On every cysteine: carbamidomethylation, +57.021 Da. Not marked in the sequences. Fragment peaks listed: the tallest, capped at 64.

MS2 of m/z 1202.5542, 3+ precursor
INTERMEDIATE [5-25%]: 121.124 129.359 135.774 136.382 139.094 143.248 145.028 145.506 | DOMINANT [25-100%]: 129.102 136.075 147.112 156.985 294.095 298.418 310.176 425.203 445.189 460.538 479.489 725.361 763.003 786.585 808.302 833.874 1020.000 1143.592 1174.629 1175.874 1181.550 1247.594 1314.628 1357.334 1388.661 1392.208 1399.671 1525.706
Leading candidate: GYDDEDILKYVDVGATYYFNKNM[Oxidation]STYVDYK (60%)
Observed mass: 3604.641 Da
Labelled peaks:
y1-H2O: 129.102
Y immonium: 136.075
y1: 147.112
y2: 310.176
y3: 425.203
b7: 808.302
y11-CH4SO: 1314.628
y23++: 1399.671
b13: 1525.706

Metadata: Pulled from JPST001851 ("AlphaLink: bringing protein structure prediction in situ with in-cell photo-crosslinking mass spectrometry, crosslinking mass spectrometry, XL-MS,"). The biological source of the sample is Escherichia coli. Sample details: run type: fraction series; strain: K12; material: cells; treatment: photo-leucine labelling and in-cell UV crosslinking; dose: 0.75 mM photo-leucine; time: 22 h growth; medium: M9 minimal medium with 0.2% glucose; extract: membrane fraction, crosslinked peptides enriched by SCX and SEC; fraction: SCX20_SEC6. The proteins were cleaved with trypsin. Mass spectrometer: Orbitrap Fusion Lumos.